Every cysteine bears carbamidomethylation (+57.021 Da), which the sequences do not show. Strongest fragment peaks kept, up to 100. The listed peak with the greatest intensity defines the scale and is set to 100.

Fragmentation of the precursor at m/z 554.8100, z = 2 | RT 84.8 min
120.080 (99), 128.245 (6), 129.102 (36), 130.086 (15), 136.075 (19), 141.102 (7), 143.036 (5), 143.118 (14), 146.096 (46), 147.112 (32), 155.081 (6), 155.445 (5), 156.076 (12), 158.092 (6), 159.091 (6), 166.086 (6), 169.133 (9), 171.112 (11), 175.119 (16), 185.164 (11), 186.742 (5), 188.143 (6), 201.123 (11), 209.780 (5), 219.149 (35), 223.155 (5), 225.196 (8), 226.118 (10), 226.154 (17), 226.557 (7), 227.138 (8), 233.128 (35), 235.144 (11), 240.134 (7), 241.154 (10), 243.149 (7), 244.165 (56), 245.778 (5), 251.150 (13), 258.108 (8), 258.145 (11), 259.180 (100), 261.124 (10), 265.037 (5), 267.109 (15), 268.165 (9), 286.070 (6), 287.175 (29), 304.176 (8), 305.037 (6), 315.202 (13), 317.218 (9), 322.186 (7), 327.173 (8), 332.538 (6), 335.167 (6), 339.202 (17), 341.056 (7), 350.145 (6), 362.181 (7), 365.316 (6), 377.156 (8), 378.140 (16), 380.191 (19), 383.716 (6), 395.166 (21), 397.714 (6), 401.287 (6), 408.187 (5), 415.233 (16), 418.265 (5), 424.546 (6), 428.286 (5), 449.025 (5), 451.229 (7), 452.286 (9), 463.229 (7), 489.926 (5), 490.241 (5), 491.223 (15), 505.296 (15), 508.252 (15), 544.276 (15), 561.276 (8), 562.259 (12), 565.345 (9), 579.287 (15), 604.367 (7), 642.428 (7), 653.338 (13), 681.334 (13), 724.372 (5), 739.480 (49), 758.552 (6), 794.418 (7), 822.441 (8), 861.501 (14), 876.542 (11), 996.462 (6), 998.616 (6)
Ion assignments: y1 147.112; y2 244.165; y3 315.202; y4 428.286; y5 565.345; y7 822.441; b2 287.175; b3 415.233; b4 544.276; b5 681.334; b6 794.418; b6++ 397.714; y1-H2O 129.102; y1-NH3 130.086; y2-H2O 226.154; y2-NH3 227.138; a1 146.096; a2 259.180; a5 653.338; int HLA 322.186; int EHL-H2O 362.181; int QEH-H2O 377.156; int EHL 380.191; int QEH 395.166; int EHLA 451.229; int LQEH 508.252; immonium F 120.080
Proposed peptides: {"(+26)-FLQEHLAPK": "fairly high, 90%"}
PTMs: an acetaldehyde adduct on the N-terminus
Theoretical neutral mass: 1107.6077 Da
Error: -2.0 ppm
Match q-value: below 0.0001
Source protein: Isovaleryl-CoA dehydrogenase, mitochondrial (IVD, P26440)

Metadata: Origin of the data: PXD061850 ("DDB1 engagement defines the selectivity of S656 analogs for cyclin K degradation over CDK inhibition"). Sampled organism(s): Homo sapiens. The study characterises S656, a molecular glue degrader that drives CRL4-dependent degradation of cyclin K, found in a phenotypic screen of primary acute myeloid leukemia specimens. Whole-proteome mass spectrometry compared OCI-AML5 cells treated for 5 hours with 8 µM S656 or DMSO vehicle in biological triplicate. Recorded for this sample: strain: OCI-AML5; material: cells. The sample was digested using trypsin. Mass spectrometer: Q Exactive HF. Fragmentation method: HCD.